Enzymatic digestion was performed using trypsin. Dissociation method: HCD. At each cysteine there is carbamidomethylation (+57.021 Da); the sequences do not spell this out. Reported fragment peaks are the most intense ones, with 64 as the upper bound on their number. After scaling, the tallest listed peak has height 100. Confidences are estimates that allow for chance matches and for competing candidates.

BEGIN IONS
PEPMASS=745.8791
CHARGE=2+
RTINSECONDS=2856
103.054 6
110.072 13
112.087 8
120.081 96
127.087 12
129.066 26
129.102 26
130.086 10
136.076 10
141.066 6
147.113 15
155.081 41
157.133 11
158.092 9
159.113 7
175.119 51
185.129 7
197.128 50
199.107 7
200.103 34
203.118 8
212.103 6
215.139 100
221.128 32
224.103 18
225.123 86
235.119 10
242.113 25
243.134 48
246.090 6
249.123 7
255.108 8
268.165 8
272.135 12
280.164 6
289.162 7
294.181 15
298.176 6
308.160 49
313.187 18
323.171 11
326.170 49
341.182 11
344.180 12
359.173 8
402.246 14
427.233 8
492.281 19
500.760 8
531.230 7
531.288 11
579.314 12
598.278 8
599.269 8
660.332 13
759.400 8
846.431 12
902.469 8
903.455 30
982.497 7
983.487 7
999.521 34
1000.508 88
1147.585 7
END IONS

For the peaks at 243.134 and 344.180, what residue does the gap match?
Observed 101.046, residue mass 101.048, matched to threonine (T).

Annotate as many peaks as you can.
112.09 imm R-NH3
120.08 imm F
127.09 internal-PG-CO
155.08 internal-PG
158.09 y1-NH3
175.12 y1
215.14 a2
221.13 internal-TF-CO
224.10 internal-PGS-H2O
225.12 b2-H2O
242.11 internal-PGS
243.13 b2
249.12 internal-TF
272.14 y2-NH3
289.16 y2
326.17 b3-H2O
341.18 internal-PGSV
344.18 b3
402.25 y3
500.76 y9++
531.29 y4
599.27 internal-PGSVQ(deam)E
660.33 y5
759.40 y6
846.43 y7
903.46 y8
982.50 y9-H2O
983.49 y9-NH3
1000.51 y9
1147.59 y10

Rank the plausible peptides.
ELTFPGSVQ(deam)EINR
Match probability: 99%
Lower-ranked matches: none

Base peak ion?
Peak at m/z 215.139, assigned a2: the first 2 residues (EL), charge 1+, minus CO.

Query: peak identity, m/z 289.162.
At m/z 289.162 the ion is y2, which denotes the last 2 residues (NR), charge 1+.

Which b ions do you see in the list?
b2 and b3.